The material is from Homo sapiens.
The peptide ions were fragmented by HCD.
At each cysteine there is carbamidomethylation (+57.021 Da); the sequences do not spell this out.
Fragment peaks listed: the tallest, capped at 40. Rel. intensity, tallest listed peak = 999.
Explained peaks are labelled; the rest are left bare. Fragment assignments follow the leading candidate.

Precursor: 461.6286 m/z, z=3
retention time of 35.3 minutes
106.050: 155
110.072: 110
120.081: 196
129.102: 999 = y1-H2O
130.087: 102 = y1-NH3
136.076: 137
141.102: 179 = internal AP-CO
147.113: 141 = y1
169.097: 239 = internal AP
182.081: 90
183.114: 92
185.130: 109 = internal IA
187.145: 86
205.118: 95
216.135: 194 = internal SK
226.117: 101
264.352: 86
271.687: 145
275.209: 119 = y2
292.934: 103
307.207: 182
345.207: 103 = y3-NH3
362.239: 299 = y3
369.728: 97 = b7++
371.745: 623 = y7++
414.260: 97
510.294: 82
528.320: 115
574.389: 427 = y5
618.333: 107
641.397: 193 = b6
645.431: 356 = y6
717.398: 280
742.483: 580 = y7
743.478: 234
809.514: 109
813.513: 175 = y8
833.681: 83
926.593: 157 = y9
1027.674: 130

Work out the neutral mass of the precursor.
1381.864 Da, i.e. (m/z − 1.00728) × 3.

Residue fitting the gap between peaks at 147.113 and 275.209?
The gap equals 128.096 and corresponds to lysine (K), which has a residue mass of 128.095.

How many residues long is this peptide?
Number of residues: 13.

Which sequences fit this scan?
INKTIAPALVSKK (confidence 0.99)

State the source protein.
Alpha-enolase (ENO1, P06733), residues 69 to 81.